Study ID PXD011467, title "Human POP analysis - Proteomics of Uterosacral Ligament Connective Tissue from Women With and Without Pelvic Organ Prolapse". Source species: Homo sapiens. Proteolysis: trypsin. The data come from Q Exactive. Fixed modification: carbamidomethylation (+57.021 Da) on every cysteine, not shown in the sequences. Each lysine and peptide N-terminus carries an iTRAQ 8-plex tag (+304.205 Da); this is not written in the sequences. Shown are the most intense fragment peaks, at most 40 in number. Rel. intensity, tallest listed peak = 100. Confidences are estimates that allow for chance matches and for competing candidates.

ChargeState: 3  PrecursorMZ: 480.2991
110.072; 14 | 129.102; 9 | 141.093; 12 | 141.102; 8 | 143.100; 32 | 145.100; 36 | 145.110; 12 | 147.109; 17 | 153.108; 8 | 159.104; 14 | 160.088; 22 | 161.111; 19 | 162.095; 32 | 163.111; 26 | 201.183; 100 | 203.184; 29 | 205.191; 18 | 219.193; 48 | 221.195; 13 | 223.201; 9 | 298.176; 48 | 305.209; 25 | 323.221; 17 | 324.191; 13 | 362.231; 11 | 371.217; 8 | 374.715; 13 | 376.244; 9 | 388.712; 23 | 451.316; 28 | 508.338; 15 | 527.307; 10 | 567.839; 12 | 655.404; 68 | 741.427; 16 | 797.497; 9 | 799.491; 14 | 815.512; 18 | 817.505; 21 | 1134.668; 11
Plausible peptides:
1. ARDEVIK (0.90)
Modifications: only the fixed ones | Share of listed intensity explained: 8% | Cleavages seen: 4 of 6 | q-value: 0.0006 | Protein match: Myosin-10 (MYH10, P35580) | Residues: 1639-1645 | Protein's organism: Homo sapiens | Measured neutral mass: 1437.875 Da | Order not fixed by the main ion series: R2-D3, V5-I6
Annotated peaks: y1 (451.316); b4(2+) (388.712); b3(2+) (324.191); b1 (376.244)